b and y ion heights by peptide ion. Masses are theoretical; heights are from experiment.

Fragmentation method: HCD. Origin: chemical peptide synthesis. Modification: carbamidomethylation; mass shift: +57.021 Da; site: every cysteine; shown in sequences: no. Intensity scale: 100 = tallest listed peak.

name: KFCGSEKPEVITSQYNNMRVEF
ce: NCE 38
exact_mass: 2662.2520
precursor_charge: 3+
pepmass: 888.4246
MZ: [166.086, 276.171, 436.201, 493.223, 532.247, 550.298, 580.255, 581.782, 709.297, 795.382, 796.393, 837.392, 909.425, 1063.488, 1072.488, 1162.556, 1200.547, 1287.579, 1388.626, 1501.710]
relInt: [38, 31, 33, 19, 26, 37, 17, 21, 86, 80, 22, 84, 82, 26, 100, 16, 35, 63, 47, 13]
ion: ["y(1)", "b(2)", "b(3)", "b(4)", "b(9)^2", "y(4)", "b(5)", "b(10)^2", "b(6)", "y(6)", "b(14)^2", "b(7)", "y(7)", "b(9)", "y(8)", "b(10)", "y(9)", "y(10)", "y(11)", "y(12)"]

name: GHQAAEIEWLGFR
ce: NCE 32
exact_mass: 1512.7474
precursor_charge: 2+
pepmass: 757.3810
MZ: [175.119, 195.088, 322.187, 323.146, 379.209, 394.183, 465.220, 492.293, 594.263, 678.372, 707.347, 728.870, 807.415, 836.390, 920.499, 1022.469, 1049.542, 1120.579, 1135.553, 1191.616, 1319.674]
relInt: [7, 100, 2, 40, 10, 16, 8, 6, 7, 17, 3, 4, 16, 3, 18, 1, 19, 31, 1, 52, 41]
ion: ["y(1)", "b(2)", "y(2)", "b(3)", "y(3)", "b(4)", "b(5)", "y(4)", "b(6)", "y(5)", "b(7)", "y(12)^2", "y(6)", "b(8)", "y(7)", "b(9)", "y(8)", "y(9)", "b(10)", "y(10)", "y(11)"]

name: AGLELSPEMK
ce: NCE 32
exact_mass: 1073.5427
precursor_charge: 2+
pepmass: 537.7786
MZ: [129.066, 147.113, 242.150, 278.153, 371.193, 407.196, 473.749, 484.277, 504.249, 571.309, 591.281, 704.365, 833.407, 928.444, 946.491, 1003.513]
relInt: [9, 27, 36, 36, 18, 4, 2, 3, 91, 1, 87, 100, 91, 1, 8, 11]
ion: ["b(2)", "y(1)", "b(3)", "y(2)", "b(4)", "y(3)", "y(8)^2", "b(5)", "y(4)", "b(6)", "y(5)", "y(6)", "y(7)", "b(9)", "y(8)", "y(9)"]

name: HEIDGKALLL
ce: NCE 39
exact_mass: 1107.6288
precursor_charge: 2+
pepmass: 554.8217
MZ: [132.102, 245.186, 267.109, 376.190, 380.193, 432.732, 495.220, 552.241, 680.336, 751.373]
relInt: [47, 27, 100, 30, 20, 21, 20, 13, 28, 20]
ion: ["y(1)", "y(2)", "b(2)", "b(7)^2", "b(3)", "b(8)^2", "b(4)", "b(5)", "b(6)", "b(7)"]

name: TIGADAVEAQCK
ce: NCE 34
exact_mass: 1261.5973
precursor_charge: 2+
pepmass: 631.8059
MZ: [147.113, 215.139, 272.160, 307.143, 343.198, 435.202, 458.225, 506.239, 529.262, 581.282, 635.282, 734.350, 805.387, 920.414, 991.451, 1048.473]
relInt: [9, 49, 29, 25, 4, 12, 3, 34, 2, 3, 44, 24, 21, 24, 12, 100]
ion: ["y(1)", "b(2)", "b(3)", "y(2)", "b(4)", "y(3)", "b(5)", "y(4)", "b(6)", "y(11)^2", "y(5)", "y(6)", "y(7)", "y(8)", "y(9)", "y(10)"]

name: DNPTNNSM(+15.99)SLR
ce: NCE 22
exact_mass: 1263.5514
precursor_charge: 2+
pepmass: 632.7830
MZ: [175.119, 230.077, 288.203, 327.130, 375.235, 428.178, 469.722, 518.248, 522.270, 542.221, 575.269, 609.302, 656.263, 723.345, 743.295, 837.388, 890.331, 938.436, 1035.489, 1090.447]
relInt: [2, 7, 1, 1, 2, 2, 1, 100, 1, 1, 2, 3, 1, 4, 1, 6, 1, 3, 6, 1]
ion: ["y(1)", "b(2)", "y(2)", "b(3)", "y(3)", "b(4)", "y(8)^2", "y(9)^2", "y(4)", "b(5)", "y(10)^2", "y(5)", "b(6)", "y(6)", "b(7)", "y(7)", "b(8)", "y(8)", "y(9)", "b(10)"]